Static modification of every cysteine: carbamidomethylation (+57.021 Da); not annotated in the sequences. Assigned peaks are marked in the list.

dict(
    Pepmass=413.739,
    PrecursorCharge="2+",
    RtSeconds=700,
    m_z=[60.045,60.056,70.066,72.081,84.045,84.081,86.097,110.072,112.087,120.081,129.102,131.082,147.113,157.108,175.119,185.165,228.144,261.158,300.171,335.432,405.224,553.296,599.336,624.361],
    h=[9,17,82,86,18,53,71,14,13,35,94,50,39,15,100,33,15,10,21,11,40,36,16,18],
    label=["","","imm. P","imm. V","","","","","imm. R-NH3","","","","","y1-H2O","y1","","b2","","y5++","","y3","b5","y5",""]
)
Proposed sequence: RAPPMVR, 80%
Observed mass: 825.463 Da

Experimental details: Proteins were proteolysed with trypsin. Measurements were performed with Q Exactive HF as the instrument.